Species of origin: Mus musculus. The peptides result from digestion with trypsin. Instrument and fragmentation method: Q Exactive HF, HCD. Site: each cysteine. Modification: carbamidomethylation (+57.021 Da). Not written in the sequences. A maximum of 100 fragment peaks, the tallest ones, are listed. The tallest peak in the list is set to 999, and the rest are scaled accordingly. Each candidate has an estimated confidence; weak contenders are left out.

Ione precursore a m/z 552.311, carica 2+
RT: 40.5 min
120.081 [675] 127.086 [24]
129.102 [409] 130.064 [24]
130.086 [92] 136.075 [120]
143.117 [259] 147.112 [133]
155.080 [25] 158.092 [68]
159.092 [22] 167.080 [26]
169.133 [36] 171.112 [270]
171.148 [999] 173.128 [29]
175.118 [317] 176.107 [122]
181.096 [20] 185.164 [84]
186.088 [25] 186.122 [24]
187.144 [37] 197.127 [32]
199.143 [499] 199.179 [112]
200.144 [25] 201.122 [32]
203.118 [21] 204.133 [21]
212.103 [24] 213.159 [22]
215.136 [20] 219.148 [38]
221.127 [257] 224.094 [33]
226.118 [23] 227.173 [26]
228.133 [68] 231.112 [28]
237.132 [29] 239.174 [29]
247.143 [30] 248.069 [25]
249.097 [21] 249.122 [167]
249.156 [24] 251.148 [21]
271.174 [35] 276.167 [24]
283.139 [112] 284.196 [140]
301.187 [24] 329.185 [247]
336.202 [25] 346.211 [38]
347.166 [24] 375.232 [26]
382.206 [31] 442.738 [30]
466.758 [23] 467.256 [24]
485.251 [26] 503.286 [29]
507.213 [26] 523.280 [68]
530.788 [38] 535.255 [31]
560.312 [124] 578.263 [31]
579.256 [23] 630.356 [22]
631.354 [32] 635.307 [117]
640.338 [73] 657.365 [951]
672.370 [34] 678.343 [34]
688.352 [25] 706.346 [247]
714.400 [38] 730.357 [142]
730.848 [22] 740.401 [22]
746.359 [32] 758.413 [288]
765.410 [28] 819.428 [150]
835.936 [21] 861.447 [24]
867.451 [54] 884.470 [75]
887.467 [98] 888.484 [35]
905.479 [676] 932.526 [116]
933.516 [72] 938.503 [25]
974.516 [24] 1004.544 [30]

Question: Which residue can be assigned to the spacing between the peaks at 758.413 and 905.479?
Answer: The interval measures 147.066 and matches phenylalanine (F), residue mass 147.068.

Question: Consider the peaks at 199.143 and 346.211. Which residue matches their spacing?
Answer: Taking the difference yields 147.068, in agreement with phenylalanine (F), residue mass 147.068.

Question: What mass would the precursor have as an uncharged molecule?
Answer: 1102.607 Da. Working: subtract the proton mass 1.00728 from the m/z, then multiply by 2.

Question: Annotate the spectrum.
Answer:
m/z 175.118: y1
m/z 276.167: y2
m/z 375.232: y3
m/z 503.286: y4
m/z 560.312: y5
m/z 657.365: y6
m/z 329.185: y6^2
m/z 758.413: y7
m/z 905.479: y8
m/z 1004.544: y9
m/z 199.143: b2
m/z 346.211: b3
m/z 158.092: y1-17
m/z 640.338: y6-17
m/z 740.401: y7-18
m/z 887.467: y8-18
m/z 171.148: a2
m/z 127.086: internal PG-28
m/z 155.080: internal PG
m/z 173.128: internal VT-28
m/z 186.088: internal GQ
m/z 201.122: internal VT
m/z 219.148: internal VF-28
m/z 221.127: internal FT-28
m/z 228.133: internal QV
m/z 231.112: internal FT-18
m/z 247.143: internal VF
m/z 249.122: internal FT
m/z 283.139: internal PGQ
m/z 382.206: internal PGQV
m/z 120.081: Imm-F

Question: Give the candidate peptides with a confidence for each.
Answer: VVFTPGQVTR, 99%